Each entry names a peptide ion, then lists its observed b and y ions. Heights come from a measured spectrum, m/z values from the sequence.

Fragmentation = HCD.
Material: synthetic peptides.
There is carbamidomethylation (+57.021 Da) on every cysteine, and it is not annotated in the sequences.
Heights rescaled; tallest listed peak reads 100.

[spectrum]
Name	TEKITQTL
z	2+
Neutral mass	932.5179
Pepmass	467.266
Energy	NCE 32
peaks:
132.102: 100.0 (y1); 231.098: 53.0 (b2); 233.150: 97.0 (y2); 359.193: 24.0 (b3); 472.277: 63.0 (b4); 573.324: 31.0 (b5)
701.383: 35.0 (b6); 703.435: 41.0 (y6); 802.430: 12.0 (b7)

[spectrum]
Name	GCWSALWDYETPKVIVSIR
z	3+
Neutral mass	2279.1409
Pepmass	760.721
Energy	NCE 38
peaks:
175.119: 25.0 (y1); 218.059: 46.0 (b2); 288.203: 2.0 (y2); 375.235: 12.0 (y3); 404.139: 5.0 (b3); 407.779: 1.0 (y7++)
456.305: 10.0 (y8++); 474.303: 14.0 (y4); 491.171: 4.0 (b4); 506.829: 8.0 (y9++); 571.351: 1.0 (y10++); 587.388: 29.0 (y5)
652.882: 11.0 (y11++); 686.456: 25.0 (y6); 710.396: 11.0 (y12++); 803.435: 19.0 (y13++); 814.551: 10.0 (y7); 859.977: 5.0 (y14++)
895.496: 2.0 (y15++); 911.604: 100.0 (y8); 939.012: 2.0 (y16++); 1012.651: 36.0 (y9); 1141.694: 29.0 (y10); 1304.757: 21.0 (y11)
1419.784: 25.0 (y12); 1605.864: 6.0 (y13)

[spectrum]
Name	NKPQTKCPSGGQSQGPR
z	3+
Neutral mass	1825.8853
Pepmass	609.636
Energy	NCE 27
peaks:
243.145: 8.0 (b2); 429.219: 3.0 (b7++); 485.739: 7.0 (y10++); 521.261: 1.0 (b9++); 544.284: 2.0 (y5); 565.754: 3.0 (y11++)
629.802: 1.0 (y12++); 680.325: 3.0 (y13++); 697.399: 1.0 (b6); 729.364: 1.0 (y7); 744.355: 2.0 (y14++); 786.385: 4.0 (y8)
792.881: 100.0 (y15++); 857.430: 1.0 (b7); 873.417: 2.0 (y9); 970.470: 8.0 (y10); 1130.501: 3.0 (y11)

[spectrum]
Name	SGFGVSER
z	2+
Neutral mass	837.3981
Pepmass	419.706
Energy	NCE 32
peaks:
145.061: 9.0 (b2); 175.119: 14.0 (y1); 292.129: 3.0 (b3); 304.162: 3.0 (y2); 347.680: 4.0 (y6++); 349.151: 4.0 (b4)
391.194: 32.0 (y3); 490.262: 20.0 (y4); 547.283: 100.0 (y5); 694.352: 17.0 (y6); 751.373: 8.0 (y7)

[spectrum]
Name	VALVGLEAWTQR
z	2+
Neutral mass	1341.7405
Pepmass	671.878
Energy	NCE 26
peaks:
171.113: 18.0 (b2); 175.119: 2.0 (y1); 284.197: 49.0 (b3); 303.178: 3.0 (y2); 383.265: 10.0 (b4); 404.225: 10.0 (y3)
440.287: 6.0 (b5); 530.283: 6.0 (y9++); 553.371: 4.0 (b6); 586.825: 7.0 (y10++); 590.305: 16.0 (y4); 661.342: 21.0 (y5)
682.413: 2.0 (b7); 753.451: 3.0 (b8); 790.384: 30.0 (y6); 903.468: 15.0 (y7); 960.490: 100.0 (y8); 1059.558: 31.0 (y9)
1172.642: 6.0 (y10); 1243.679: 2.0 (y11)